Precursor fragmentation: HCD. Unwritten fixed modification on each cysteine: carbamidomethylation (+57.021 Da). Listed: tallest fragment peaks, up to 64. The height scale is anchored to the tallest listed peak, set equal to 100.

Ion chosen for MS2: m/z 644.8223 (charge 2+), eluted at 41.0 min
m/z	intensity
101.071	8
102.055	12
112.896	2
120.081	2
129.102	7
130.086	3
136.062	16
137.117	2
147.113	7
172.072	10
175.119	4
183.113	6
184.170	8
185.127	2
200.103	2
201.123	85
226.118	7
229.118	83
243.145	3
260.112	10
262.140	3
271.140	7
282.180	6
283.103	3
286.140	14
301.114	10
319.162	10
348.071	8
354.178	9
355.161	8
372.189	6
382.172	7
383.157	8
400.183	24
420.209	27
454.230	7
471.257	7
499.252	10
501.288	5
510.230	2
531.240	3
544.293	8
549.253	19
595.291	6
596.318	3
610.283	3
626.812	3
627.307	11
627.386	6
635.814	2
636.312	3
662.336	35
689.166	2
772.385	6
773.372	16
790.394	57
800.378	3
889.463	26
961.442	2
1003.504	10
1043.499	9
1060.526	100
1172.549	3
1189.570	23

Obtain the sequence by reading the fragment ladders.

At charge 2+, a precursor m/z of 644.8223 gives a neutral mass of 1287.630 Da.

y series, read from the C-terminus, beginning at water plus a proton (19.018):
y1 147.113: +128.095 = K
y2 262.140: +115.027 = D
y3 319.162: +57.022 = G
y4 420.209: +101.047 = T
y5 549.253: +129.044 = E
y6 662.336: +113.083 = L/I
y7 790.394: +128.058 = Q
y8 889.463: +99.069 = V
y9 1003.504: +114.041 = N
y10 1060.526: +57.022 = G
y11 1189.570: +129.044 = E
The last y ion falls 99.07 short of MH+, which corresponds to V

b ladder, starting at 1.007 for a proton, read from the N-terminus:
b2 229.118: +228.111 = a gap, perhaps D + L/I, or E + V, or M + P
b3 286.140: +57.022 = G
b4 400.183: +114.043 = N
b5 499.252: +99.069 = V
b6 627.307: +128.055 = Q

VEGNVQLETGDK matches; calculated mass 1287.631 Da. Note that the steps do not separate L from I.

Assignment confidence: 99%
Matched peaks:
m/z 1060.526: y10
m/z 201.123: a2
m/z 229.118: b2
m/z 790.394: y7
m/z 662.336: y6
m/z 420.209: y4
m/z 889.463: y8
m/z 400.183: b4
m/z 1189.570: y11
m/z 549.253: y5
m/z 773.372: y7-NH3
m/z 286.140: b3
m/z 102.055: immonium E
m/z 627.307: b6
m/z 172.072: internal GN
m/z 1003.504: y9
m/z 499.252: b5
m/z 301.114: internal EGN
m/z 319.162: y3
m/z 1043.499: y10-NH3
m/z 101.071: immonium Q
m/z 383.157: b4-NH3
m/z 382.172: b4-H2O
m/z 471.257: a5
m/z 129.102: y1-H2O
m/z 147.113: y1
m/z 271.140: internal GNV
m/z 372.189: a4
m/z 772.385: y7-H2O
m/z 595.291: y11^2
m/z 262.140: y2
m/z 610.283: b6-NH3
m/z 1172.549: y11-NH3
m/z 636.312: prec-NH3^2
m/z 283.103: internal EGN-H2O
m/z 130.086: y1-NH3
m/z 531.240: y5-H2O
m/z 635.814: prec-H2O^2